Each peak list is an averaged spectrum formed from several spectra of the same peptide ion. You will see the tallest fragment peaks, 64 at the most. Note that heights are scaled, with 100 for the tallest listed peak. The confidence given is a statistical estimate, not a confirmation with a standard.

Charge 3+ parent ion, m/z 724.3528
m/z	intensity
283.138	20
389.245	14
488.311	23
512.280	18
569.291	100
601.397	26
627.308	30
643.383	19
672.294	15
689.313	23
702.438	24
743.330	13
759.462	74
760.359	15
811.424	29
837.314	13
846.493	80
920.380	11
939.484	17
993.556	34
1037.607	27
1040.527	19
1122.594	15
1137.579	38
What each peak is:
| m/z | ion |
|---|---|
| 389.245 | y3+ |
| 488.311 | y4+ |
| 601.397 | y5+ |
| 702.438 | y6+ |
| 759.462 | y7+ |
| 846.493 | y8+ |
| 993.556 | y9+ |
| 1122.594 | y10+ |
| 689.313 | b7+ |
| 760.359 | b8+ |
| 920.380 | b9+ |
| 672.294 | b7-NH3+ |
| 743.330 | b8-NH3+ |
Best hit: NVFGAAEAC(cam)EEFSGTLVTLR (99%)
Modified residues: carbamidomethylation on C9
Formula: C94H147N25O32S
Residues the ladder does not order: N1-E7, T18-R20

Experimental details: Organism of origin: Zea mays. Note that fragmentation was by CID.